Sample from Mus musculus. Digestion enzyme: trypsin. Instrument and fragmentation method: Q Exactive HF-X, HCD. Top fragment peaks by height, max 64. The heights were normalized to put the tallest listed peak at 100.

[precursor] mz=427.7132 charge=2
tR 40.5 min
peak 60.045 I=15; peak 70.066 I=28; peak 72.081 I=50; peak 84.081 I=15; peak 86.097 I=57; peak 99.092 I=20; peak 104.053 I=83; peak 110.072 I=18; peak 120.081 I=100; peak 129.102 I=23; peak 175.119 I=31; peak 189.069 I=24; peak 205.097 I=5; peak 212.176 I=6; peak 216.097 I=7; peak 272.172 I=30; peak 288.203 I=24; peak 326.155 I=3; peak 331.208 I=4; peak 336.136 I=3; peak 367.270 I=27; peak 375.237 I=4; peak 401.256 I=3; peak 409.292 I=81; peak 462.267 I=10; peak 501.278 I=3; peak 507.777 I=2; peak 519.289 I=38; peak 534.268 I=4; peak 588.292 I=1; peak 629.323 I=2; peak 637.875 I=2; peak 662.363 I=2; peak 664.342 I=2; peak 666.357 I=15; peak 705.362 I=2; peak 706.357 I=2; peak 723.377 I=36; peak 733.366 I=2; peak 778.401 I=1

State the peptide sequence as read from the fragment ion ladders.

Since the precursor at m/z 427.7132 has charge 2+, its neutral mass is 853.412 Da.

In the y series, reading runs from the C-terminus and begins at water plus a proton (19.018):
y1 175.119: +156.101 = R
y3 375.237: +200.118 = a gap (could be L/I + S, or T + V, in either order)
y4 462.267: +87.030 = S
y5 519.289: +57.022 = G
y6 666.357: +147.068 = F
y7 723.377: +57.020 = G
From: last y ion; to: whole peptide (MH+); difference: 131.04 = M

From the N-terminus, the b series, with one proton (1.007) as its origin:
b2 189.069: +188.062 = a gap (could be G + M, or S + T, in either order)
b3 336.136: +147.067 = F

Putting the steps together: MGFGS[200.118]R. This is not a full sequence.

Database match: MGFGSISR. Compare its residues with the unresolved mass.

Gap 200.118 -> IS (200.116)
The whole peptide comes to 853.412 Da, against 853.412 measured.

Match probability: 0.99
Interpreted peaks:
60.045 immonium S
86.097 immonium L/I
104.053 immonium M
120.081 immonium F
175.119 y1
189.069 b2
205.097 int. GF
336.136 b3
375.237 y3
462.267 y4
501.278 y5-H2O
519.289 y5
666.357 y6
705.362 y7-H2O
706.357 y7-NH3
723.377 y7